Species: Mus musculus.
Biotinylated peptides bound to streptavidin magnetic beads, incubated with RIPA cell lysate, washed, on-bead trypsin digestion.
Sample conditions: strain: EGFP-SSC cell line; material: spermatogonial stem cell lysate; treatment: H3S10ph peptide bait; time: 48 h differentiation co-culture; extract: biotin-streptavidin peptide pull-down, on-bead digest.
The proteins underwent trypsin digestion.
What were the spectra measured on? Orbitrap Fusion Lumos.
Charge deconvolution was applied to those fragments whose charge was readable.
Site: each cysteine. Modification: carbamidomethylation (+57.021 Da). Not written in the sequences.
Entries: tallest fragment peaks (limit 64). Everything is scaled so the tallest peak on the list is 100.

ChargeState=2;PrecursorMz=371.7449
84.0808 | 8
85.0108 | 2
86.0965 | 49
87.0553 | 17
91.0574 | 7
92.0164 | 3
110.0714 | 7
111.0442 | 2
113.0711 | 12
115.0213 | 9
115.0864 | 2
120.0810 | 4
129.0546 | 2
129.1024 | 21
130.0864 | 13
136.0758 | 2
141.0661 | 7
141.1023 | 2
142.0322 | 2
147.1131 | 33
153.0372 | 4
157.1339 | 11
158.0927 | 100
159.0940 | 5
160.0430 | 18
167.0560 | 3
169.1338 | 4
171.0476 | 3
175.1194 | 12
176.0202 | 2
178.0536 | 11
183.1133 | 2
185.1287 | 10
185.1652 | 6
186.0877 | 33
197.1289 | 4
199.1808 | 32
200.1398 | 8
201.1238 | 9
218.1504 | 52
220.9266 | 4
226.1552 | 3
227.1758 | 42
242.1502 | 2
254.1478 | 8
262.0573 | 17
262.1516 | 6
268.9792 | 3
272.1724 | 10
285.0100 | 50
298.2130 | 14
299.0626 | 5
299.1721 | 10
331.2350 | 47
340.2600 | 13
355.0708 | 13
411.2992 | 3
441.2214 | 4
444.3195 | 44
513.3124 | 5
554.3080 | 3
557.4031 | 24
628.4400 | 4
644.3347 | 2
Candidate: QGLLIAK, long shot, 30% or QGLLAIK, long shot, 20% or QGLLALK, long shot, 20%
Neutral mass: 741.475 Da
Interpreted peaks under the best match: 147.1131: y1; 218.1504: y2; 331.2350: y3; 444.3195: y4; 557.4031: y5; 186.0877: b2; 299.1721: b3; 129.1024: y1-H2O; 130.0864: y1-NH3; 200.1398: y2-H2O; 201.1238: y2-NH3; 158.0927: a2; 157.1339: int(IA-CO); 185.1287: int(IA); 199.1808: int(LL-CO); 227.1758: int(LL); 298.2130: int(LIA); 340.2600: int(LLI); 411.2992: int(LLIA); 84.0808: imm K-NH3; 86.0965: imm L/I; 159.0940: a2+i